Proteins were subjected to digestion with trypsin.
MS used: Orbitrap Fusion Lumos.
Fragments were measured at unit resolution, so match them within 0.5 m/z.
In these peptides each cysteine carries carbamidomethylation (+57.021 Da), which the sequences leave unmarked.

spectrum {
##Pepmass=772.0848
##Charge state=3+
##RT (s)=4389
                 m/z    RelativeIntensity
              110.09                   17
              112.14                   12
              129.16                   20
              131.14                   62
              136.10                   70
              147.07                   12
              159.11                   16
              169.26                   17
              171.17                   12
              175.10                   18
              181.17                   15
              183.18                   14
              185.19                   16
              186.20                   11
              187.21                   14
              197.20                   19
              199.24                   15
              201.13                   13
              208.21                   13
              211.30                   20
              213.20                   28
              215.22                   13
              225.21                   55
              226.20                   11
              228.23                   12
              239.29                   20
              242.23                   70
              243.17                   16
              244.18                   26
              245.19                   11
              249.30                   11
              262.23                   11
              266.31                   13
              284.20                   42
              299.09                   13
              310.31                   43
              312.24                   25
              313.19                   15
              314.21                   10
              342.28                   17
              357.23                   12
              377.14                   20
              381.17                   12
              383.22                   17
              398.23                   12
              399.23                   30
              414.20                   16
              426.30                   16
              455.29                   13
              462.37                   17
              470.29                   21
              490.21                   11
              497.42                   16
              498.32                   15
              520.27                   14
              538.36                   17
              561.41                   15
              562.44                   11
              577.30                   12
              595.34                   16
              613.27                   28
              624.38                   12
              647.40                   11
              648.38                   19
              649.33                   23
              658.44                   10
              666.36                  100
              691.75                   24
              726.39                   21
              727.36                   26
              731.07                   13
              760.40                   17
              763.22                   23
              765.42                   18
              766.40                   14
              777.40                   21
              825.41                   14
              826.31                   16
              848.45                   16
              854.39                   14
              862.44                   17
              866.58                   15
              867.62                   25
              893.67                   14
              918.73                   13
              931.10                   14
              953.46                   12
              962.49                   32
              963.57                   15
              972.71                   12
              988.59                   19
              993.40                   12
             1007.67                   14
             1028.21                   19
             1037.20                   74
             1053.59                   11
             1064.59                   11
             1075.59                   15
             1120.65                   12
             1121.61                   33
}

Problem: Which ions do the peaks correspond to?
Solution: y(1) +K (147.07), y(2) +H (284.20), y(3) +D (399.23), y(6) +PGL (666.36), y(7) +V (765.42), y(9) +NK (1007.67), y(10) +L (1120.65), y(13)²⁺ +IQV (731.07), y(16)²⁺ +GVD (866.58), y(17)²⁺ +E (931.10), y(18)²⁺ +D (988.59), y(19)²⁺ +P (1037.20), b(2) +LQ (242.23), b(8) (854.39), y(1)-H2O (129.16), y(6)-H2O (648.38), b(2)-NH3 (225.21), imm H (110.09)

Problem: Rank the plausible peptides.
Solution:
- LQPDEGVDIQVLNKVPGLDHK | 99%

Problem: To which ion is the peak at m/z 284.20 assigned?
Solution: The signal at m/z 284.20 is annotated y(2): the last 2 residues (HK), charge 1+.

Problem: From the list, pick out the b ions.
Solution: b2 and b8.